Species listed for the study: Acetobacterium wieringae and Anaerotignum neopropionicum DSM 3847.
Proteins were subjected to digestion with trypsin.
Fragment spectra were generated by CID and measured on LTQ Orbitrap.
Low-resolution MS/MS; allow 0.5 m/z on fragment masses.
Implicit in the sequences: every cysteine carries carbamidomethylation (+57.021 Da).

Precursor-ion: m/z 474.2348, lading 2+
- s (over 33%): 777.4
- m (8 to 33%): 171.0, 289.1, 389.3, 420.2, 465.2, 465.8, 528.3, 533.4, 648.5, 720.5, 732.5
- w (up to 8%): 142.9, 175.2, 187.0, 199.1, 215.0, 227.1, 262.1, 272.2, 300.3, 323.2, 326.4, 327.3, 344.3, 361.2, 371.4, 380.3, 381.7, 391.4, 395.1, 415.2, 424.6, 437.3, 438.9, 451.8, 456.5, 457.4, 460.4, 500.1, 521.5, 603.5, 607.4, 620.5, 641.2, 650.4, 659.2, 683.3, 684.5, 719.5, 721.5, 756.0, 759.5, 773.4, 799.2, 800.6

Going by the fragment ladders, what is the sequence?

Precursor neutral mass is 946.455 Da (m/z 474.2348, charge state 2+).

From a start of water plus a proton (19.018), the y ions read from the C-terminal end:
y1 175.2: +156.2 = R
y2 289.1: +113.9 = N
y3 420.2: +131.1 = M
y4 533.4: +113.2 = L/I
y5 648.5: +115.1 = D
y6 777.4: +128.9 = E
Whole peptide (MH+) minus the last y ion: 170.1 = perhaps A + V, or G + L/I (order unknown)

b series, reading in from the N-terminus, initial value a proton (1.007):
b2 171.0: +170.0 = perhaps A + V, or G + L/I (order unknown)
b3 300.3: +129.3 = E
b4 415.2: +114.9 = D
b5 528.3: +113.1 = L/I
b7 773.4: +245.1 = perhaps M + N (order unknown)
From the final b ion to the full peptide (MH+, water subtracted): 156.1 = R

Together the steps give <gap 170.0>EDLMNR, with each open stretch written as its mass. Each L may be isoleucine.

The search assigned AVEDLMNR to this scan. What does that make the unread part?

Gap 170.0 -> AV (170.106)
Total: 946.454 Da calculated, 946.455 Da from the precursor.

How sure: 0.99
Fragment assignments: 777.4 y6; 420.2 y3; 648.5 y5; 465.2 parent-18^2+; 289.1 y2; 171.0 b2; 528.3 b5; 389.3 y6^2+; 533.4 y4; 175.2 y1; 759.5 y6-18; 773.4 b7; 300.3 b3; 415.2 b4; 438.9 y7^2+